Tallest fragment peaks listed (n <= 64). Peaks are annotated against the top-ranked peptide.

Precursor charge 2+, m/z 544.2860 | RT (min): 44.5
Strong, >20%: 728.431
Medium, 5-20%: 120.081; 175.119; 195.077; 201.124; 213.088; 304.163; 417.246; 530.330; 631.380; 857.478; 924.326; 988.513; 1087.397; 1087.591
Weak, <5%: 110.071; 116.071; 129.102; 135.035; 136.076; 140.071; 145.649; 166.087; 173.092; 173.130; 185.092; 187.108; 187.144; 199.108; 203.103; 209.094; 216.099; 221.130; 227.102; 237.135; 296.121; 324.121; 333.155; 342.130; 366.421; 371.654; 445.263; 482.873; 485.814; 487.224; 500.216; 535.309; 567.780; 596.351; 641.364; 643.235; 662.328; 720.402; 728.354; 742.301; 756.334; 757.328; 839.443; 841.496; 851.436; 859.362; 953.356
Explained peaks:
mz,ion
175.119,y1
304.163,y2
417.246,y3
530.330,y4
631.380,y5
728.431,y6
857.478,y7
213.088,b2-18
342.130,b3-18
203.103,a2
199.108,int. PT
209.094,int. EP-18
227.102,int. EP
Peptide: ETEPTIIER (secure)
Monoisotopic mass: 1086.5557 Da
Error: +1.6 ppm
Matched intensity: 52%
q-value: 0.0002
From protein: GATOR2 complex protein MIOS (MIOS, Q9NXC5)
Location: 308-316
Organism: Homo sapiens

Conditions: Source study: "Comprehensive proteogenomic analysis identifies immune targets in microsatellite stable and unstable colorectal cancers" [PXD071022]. In terms of species, the sample is from Homo sapiens. Experimental condition: material: primary tumor tissue (colon); clinical group: colorectal adenocarcinoma; extract: HLA class I peptides (W6/32 immunoprecipitation). Protease: none. Tandem mass spectra were obtained on Orbitrap Ascend.